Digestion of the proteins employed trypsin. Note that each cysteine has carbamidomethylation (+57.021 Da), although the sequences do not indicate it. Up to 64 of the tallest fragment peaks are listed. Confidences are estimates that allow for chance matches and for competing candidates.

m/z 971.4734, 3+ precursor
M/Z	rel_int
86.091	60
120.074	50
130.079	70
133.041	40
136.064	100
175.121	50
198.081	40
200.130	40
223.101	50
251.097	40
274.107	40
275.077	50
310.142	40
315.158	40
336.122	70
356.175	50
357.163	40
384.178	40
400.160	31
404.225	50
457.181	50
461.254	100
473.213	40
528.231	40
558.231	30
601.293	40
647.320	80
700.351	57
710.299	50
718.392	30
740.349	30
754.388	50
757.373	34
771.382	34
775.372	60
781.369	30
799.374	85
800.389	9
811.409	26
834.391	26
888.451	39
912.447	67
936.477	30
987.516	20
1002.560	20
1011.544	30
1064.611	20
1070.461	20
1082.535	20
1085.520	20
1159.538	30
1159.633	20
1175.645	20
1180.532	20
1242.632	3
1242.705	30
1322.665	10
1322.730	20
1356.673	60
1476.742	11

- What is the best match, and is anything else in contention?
  TGLGDFHALVACGGFSYGDVLGAGEGWAK
Posterior probability: 99%
Other possibilities: none in contention

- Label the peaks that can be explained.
  133.041 imm C(cam), 275.077 CGG internal, 315.158 y(6)-H2O++, 336.122 YGD internal, 356.175 FHA internal, 400.160 DFH internal, 404.225 y(3)+, 457.181 GDFH internal, 461.254 y(4)+, 647.320 y(6)+, 700.351 y(7)-H2O+, 710.299 b(7)-H2O+, 757.373 y(8)-H2O+, 771.382 a(8)+, 775.372 y(8)+, 781.369 b(8)-H2O+, 799.374 b(8)+, 800.389 b(8)+ isotope, 888.451 y(9)+, 912.447 b(9)+, 987.516 y(10)+, 1011.544 b(10)+, 1082.535 b(11)+, 1085.520 y(11)-NH3+, 1159.538 y(12)+, 1242.632 b(12)+, 1322.665 y(13)+, 1356.673 b(14)+

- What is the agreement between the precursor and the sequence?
  Error +13.2 ppm vs. calculated m/z 971.4606.

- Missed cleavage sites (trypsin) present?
  Zero.

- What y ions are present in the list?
  y3, y4, y6, y8, y9, y10, y12 and y13.